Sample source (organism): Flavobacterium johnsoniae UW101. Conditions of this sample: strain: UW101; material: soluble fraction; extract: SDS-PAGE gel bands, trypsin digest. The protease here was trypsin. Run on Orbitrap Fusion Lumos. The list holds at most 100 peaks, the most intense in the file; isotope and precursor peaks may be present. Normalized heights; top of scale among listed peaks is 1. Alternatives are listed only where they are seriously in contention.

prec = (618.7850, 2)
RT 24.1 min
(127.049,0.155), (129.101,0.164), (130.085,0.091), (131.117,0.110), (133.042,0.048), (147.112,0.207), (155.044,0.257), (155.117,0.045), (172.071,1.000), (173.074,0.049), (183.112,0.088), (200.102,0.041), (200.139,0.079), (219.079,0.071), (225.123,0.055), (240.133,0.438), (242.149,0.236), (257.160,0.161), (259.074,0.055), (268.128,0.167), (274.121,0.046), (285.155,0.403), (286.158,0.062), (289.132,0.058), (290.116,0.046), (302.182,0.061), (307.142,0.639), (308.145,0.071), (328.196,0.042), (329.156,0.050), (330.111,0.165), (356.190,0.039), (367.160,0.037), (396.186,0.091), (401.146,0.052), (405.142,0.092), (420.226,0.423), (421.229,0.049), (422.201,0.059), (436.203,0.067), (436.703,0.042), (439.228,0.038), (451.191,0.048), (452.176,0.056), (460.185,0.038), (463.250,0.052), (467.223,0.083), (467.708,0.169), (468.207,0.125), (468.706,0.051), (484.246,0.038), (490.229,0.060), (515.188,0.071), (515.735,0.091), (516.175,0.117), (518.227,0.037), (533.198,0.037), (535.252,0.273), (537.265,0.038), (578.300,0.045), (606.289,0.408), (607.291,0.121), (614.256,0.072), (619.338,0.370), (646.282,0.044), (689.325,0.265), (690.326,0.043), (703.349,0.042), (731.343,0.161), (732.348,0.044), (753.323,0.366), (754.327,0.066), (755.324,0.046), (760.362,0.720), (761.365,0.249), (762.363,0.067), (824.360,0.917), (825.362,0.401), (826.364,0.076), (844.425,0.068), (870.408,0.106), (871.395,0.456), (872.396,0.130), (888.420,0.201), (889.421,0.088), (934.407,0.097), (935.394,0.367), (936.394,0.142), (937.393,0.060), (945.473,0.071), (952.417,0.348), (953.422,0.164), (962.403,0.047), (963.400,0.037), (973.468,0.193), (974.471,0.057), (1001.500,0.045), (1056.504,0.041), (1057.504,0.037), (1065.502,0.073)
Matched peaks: y1+ = 147.112; y2+ = 307.142; y3+ = 420.226; y4+ = 535.252; y5+ = 606.289; y6+ = 753.323; y7+ = 824.360; y8+ = 952.417; y9+ = 1065.502; b2+ = 172.071; b3+ = 285.155; b5+ = 484.246; y1-H2O+ = 129.101; y1-NH3+ = 130.085; y2-H2O+ = 289.132; y2-NH3+ = 290.116; y4-NH3+ = 518.227; y6-CH4SO+ = 689.325; y7-CH4SO+ = 760.362; y8-CH4SO+ = 888.420; y8-H2O+ = 934.407; y8-NH3+ = 935.394; y8-H2O++ = 467.708; y9-CH4SO+ = 1001.500; b2-NH3+ = 155.044; b3-NH3+ = 268.128; b4-NH3+ = 396.186; b5-NH3+ = 467.223; b6-NH3+ = 614.256; a3+ = 257.160; internal QA = 200.102; internal AM(ox) = 219.079; internal IQ = 242.149; internal LC(cam) = 274.121; internal NIQ = 356.190; internal AM(ox)AD = 405.142; internal ADLC(cam) = 460.185; C(cam) immonium = 133.042; b2+ iso1 = 173.074; b3+ iso1 = 286.158; y2+ iso1 = 308.145; y3+ iso1 = 421.229; y8-H2O++ iso1 = 468.207; y8-H2O++ iso2 = 468.706; y5+ iso1 = 607.291; y6-CH4SO+ iso1 = 690.326; y6+ iso1 = 754.327; y6+ iso2 = 755.324; y7-CH4SO+ iso1 = 761.365; y7-CH4SO+ iso2 = 762.363; y7+ iso1 = 825.362; y7+ iso2 = 826.364; y8-CH4SO+ iso1 = 889.421; y8-NH3+ iso1 = 936.394; y8-NH3+ iso2 = 937.393; y8+ iso1 = 953.422
Possible identities:
1. GNIQAM(ox)ADLC(cam)K | 0.99
Modifications: oxidation on M6 and carbamidomethylation on C10 | Elemental formula: C49H85N15O18S2 | Theoretical neutral mass: 1235.5638 Da | Intensity explained: 72% | Backbone bonds with an ion: 9 of 10 | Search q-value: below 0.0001 | Protein match: Mandelate racemase/muconate lactonizing enzyme, C-terminal domain protein (Fjoh_2788, A5FG57) | Precursor neutral mass: 1235.555 Da | Order not fixed by the main ion series: G1-N2